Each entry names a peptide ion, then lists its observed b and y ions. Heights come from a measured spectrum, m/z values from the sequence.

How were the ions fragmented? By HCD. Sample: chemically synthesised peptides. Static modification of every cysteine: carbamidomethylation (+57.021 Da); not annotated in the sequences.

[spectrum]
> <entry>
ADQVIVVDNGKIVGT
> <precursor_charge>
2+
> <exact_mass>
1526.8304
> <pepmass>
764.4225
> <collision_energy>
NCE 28
mass, Relative [%], label
120.066, 6, y1
177.087, 12, y2
187.071, 8, b2
276.155, 9, y3
315.130, 99, b3
389.239, 2, y4
414.198, 100, b4
517.334, 4, y5
527.282, 52, b5
570.306, 2, b11(2+)
574.356, 8, y6
626.351, 35, b6
626.848, 3, b12(2+)
671.390, 1, y13(2+)
676.383, 1, b13(2+)
688.399, 11, y7
704.893, 2, b14(2+)
725.419, 14, b7
803.426, 28, y8
902.494, 40, y9
954.489, 2, b9
1001.563, 55, y10
1011.511, 3, b10
1114.647, 37, y11
1139.605, 11, b11
1213.715, 7, y12
1252.690, 31, b12
1351.758, 6, b13

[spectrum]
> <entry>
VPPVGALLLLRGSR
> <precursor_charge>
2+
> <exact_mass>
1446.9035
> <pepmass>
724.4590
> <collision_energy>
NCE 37
mass, Relative [%], label
175.119, 8, y1
197.128, 14, b2
262.151, 1, y2
294.181, 7, b3
319.172, 4, y3
393.250, 1, b4
475.274, 1, y4
521.308, 1, b6
528.338, 2, y10(2+)
577.872, 2, y11(2+)
588.358, 2, y5
626.398, 25, y12(2+)
634.392, 1, b7
674.925, 100, y13(2+)
701.442, 2, y6
814.526, 2, y7
927.610, 2, y8
998.647, 3, y9
1055.668, 5, y10
1129.746, 1, b11
1154.737, 3, y11
1251.790, 20, y12
1273.799, 1, b13

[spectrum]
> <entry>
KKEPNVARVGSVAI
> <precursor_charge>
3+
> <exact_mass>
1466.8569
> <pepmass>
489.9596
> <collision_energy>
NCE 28
mass, Relative [%], label
129.102, 4, b2(2+)
132.102, 36, y1
203.139, 21, y2
257.197, 3, b2
299.171, 1, b5(2+)
302.207, 1, y3
348.706, 1, b6(2+)
384.224, 1, b7(2+)
386.240, 5, b3
389.239, 1, y4
446.261, 4, y5
462.275, 1, b8(2+)
511.809, 1, b9(2+)
540.320, 1, b10(2+)
541.819, 1, y11(2+)
583.836, 19, b11(2+)
597.336, 1, b5
633.370, 79, b12(2+)
668.888, 100, b13(2+)
670.388, 1, y13(2+)
696.404, 1, b6
701.430, 1, y7
767.441, 1, b7
772.468, 2, y8
871.536, 1, y9
923.542, 1, b8
1166.664, 1, b11

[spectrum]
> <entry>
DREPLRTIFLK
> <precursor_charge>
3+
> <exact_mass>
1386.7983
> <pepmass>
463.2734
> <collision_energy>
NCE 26
mass, Relative [%], label
147.113, 34, y1
249.619, 1, b4(2+)
260.197, 5, y2
272.135, 1, b2
384.212, 2, b6(2+)
401.178, 8, b3
407.265, 2, y3
434.735, 1, b7(2+)
491.277, 17, b8(2+)
494.321, 14, y8(2+)
498.231, 1, b4
520.349, 1, y4
558.842, 2, y9(2+)
564.812, 59, b9(2+)
611.315, 1, b5
621.354, 100, b10(2+)

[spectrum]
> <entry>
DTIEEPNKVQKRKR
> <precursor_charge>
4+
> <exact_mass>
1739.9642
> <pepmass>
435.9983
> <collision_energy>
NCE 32
mass, Relative [%], label
175.119, 16, y1
217.082, 15, b2
303.214, 2, y2
358.238, 4, y5(2+)
385.247, 49, y9(3+)
407.772, 15, y6(2+)
428.262, 5, y10(3+)
471.276, 18, y11(3+)
471.820, 22, y7(2+)
508.970, 36, y12(3+)
528.841, 15, y8(2+)
542.653, 7, y13(3+)
577.367, 100, y9(2+)
641.889, 37, y10(2+)
706.410, 51, y11(2+)

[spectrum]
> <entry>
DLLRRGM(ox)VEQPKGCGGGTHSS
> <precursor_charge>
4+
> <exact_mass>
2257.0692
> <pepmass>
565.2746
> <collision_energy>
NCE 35
mass, Relative [%], label
106.050, 97, y1
193.082, 43, y2
216.098, 4, y4(2+)
229.118, 12, b2
327.706, 3, b5(2+)
330.141, 18, y3
362.862, 2, b9(3+)
381.645, 4, y8(2+)
429.734, 4, b7(2+)
479.269, 12, b8(2+)
480.598, 2, b12(3+)
499.605, 16, b13(3+)
522.730, 9, y11(2+)
543.790, 58, b9(2+)
552.948, 7, b14(3+)
571.956, 3, b15(3+)
602.253, 22, y7
607.819, 100, b10(2+)
609.970, 8, b17(3+)
643.652, 22, b18(3+)
656.346, 8, b11(2+)
689.339, 21, b19(3+)
720.393, 12, b12(2+)
748.904, 6, b13(2+)
819.305, 22, y9

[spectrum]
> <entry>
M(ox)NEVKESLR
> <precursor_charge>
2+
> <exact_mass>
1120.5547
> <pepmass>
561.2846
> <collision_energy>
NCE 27
mass, Relative [%], label
175.119, 24, y1
262.086, 50, b2
288.203, 7, y2
366.224, 4, y6(2+)
375.235, 39, y3
391.128, 68, b3
430.745, 9, y7(2+)
487.767, 19, y8(2+)
490.197, 34, b4
504.278, 69, y4
618.292, 2, b5
632.373, 100, y5
731.441, 84, y6
747.334, 12, b6
834.366, 2, b7
860.484, 46, y7
947.450, 7, b8
974.527, 13, y8

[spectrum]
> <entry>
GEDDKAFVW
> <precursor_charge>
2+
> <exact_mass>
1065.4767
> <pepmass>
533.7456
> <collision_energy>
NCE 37
mass, Relative [%], label
187.071, 37, b2
205.097, 100, y1
302.098, 10, b3
304.166, 15, y2
417.125, 14, b4
451.234, 1, y3
545.220, 17, b5
616.257, 37, b6
650.366, 2, y5
763.326, 31, b7
765.393, 1, y6
862.394, 9, b8
880.420, 3, y7

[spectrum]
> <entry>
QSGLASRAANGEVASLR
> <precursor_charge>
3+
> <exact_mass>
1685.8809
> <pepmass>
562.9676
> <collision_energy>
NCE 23
mass, Relative [%], label
175.119, 3, y1
216.098, 18, b2
273.119, 3, b3
273.174, 9, y5(2+)
375.235, 16, y3
386.203, 4, b4
386.209, 4, b8(2+)
446.272, 57, y4
545.341, 47, y5
571.781, 3, b12(2+)
615.831, 62, y12(2+)
651.350, 100, y13(2+)
674.383, 11, y6
707.892, 12, y14(2+)
731.405, 22, y7
736.402, 80, y15(2+)
771.411, 3, b8
779.918, 36, y16(2+)
845.448, 11, y8

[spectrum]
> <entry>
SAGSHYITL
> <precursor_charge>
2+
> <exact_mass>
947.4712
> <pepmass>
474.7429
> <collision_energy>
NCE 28
mass, Relative [%], label
132.102, 75, y1
159.076, 48, b2
216.098, 2, b3
233.150, 100, y2
302.130, 7, b6(2+)
303.130, 1, b4
346.234, 1, y3
358.672, 3, b7(2+)
395.708, 2, y7(2+)
409.196, 10, b8(2+)
431.227, 1, y8(2+)
440.189, 19, b5
509.297, 1, y4
603.252, 78, b6
646.356, 5, y5
716.336, 94, b7
733.388, 2, y6
790.409, 38, y7
817.384, 50, b8
861.446, 5, y8

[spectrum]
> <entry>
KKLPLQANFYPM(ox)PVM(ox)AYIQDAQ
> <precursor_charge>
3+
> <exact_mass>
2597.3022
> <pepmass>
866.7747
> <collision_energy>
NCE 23
mass, Relative [%], label
129.102, 9, b2(2+)
147.076, 100, y1
218.114, 24, y2
333.140, 10, y3
370.281, 3, b3
461.199, 10, y4
520.816, 5, b9(2+)
574.283, 5, y5
602.348, 23, b10(2+)
650.874, 4, b11(2+)
724.392, 25, b12(2+)
822.453, 10, b14(2+)
895.970, 7, b15(2+)
931.489, 17, b16(2+)
1013.020, 36, b17(2+)
1069.562, 31, b18(2+)
1133.592, 23, b19(2+)
1191.105, 18, b20(2+)
1203.688, 7, b10
1226.624, 43, b21(2+)

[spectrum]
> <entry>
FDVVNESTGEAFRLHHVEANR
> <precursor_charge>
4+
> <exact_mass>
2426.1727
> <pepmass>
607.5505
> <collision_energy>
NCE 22
mass, Relative [%], label
263.103, 43, b2
362.171, 35, b3
461.239, 11, b4
489.242, 2, y4
512.599, 2, y13(3+)
546.282, 7, y14(3+)
575.282, 26, b5
575.292, 26, y15(3+)
588.310, 2, y5
618.306, 22, y16(3+)
656.321, 100, y17(3+)
689.344, 100, y18(3+)
690.001, 53, b18(3+)
704.325, 6, b6
722.366, 77, y19(3+)
725.369, 4, y6
760.709, 28, y20(3+)
768.395, 3, y13(2+)
862.428, 3, y7
862.435, 3, y15(2+)